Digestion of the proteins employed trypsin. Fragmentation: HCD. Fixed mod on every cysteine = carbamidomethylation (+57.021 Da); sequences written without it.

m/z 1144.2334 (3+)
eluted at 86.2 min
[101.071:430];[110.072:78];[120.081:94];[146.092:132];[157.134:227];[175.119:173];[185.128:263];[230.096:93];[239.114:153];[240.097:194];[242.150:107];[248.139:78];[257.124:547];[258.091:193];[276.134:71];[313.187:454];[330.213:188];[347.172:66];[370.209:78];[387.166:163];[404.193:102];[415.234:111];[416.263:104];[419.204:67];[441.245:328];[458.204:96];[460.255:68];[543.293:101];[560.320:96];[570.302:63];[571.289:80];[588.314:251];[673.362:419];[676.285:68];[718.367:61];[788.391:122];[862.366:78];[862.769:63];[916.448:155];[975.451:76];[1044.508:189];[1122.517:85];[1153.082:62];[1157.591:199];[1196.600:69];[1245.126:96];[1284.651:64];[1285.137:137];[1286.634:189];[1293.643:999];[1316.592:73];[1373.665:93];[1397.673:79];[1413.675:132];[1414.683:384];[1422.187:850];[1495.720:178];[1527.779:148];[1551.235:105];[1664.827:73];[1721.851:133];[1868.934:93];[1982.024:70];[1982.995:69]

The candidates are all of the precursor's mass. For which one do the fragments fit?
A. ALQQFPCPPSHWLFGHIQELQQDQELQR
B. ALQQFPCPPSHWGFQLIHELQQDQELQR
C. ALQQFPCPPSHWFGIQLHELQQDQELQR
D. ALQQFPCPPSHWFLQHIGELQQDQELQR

The answer is A.

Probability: 99%
Fragment assignments: y1 +R = 175.119; y3 +LQ = 416.263; y5 +QE = 673.362; y6 +D = 788.391; y7 +Q = 916.448; y8 +Q = 1044.508; y9 +L = 1157.591; y10 +E = 1286.634; y11 +Q = 1414.683; y12 +I = 1527.779; y13 +H = 1664.827; y14 +G = 1721.851; y15 +F = 1868.934; y16 +L = 1982.024; y18²⁺ +HW = 1153.082; y19²⁺ +S = 1196.600; y20²⁺ +P = 1245.126; y21²⁺ +P = 1293.643; y22²⁺ +C = 1373.665; y23²⁺ +P = 1422.187; y24²⁺ +F = 1495.720; b2 +AL = 185.128; b3 +Q = 313.187; b4 +Q = 441.245; b5 +F = 588.314; y11-NH3 = 1397.673; y21-H2O²⁺ = 1284.651; y21-NH3²⁺ = 1285.137; y23-NH3²⁺ = 1413.675; y25-NH3²⁺ = 1551.235; b5-H2O = 570.302; b5-NH3 = 571.289; a2 = 157.134; a5 = 560.320; internal PC-CO = 230.096; internal LQ = 242.150; internal QF-CO = 248.139; internal QQ = 257.124; internal PC = 258.091; internal QF = 276.134; internal LQQ = 370.209; internal QQF = 404.193; internal PPSH = 419.204; internal PCPPSH = 676.285; internal PPSHWL = 718.367; imm Q = 101.071; imm H = 110.072; imm F = 120.081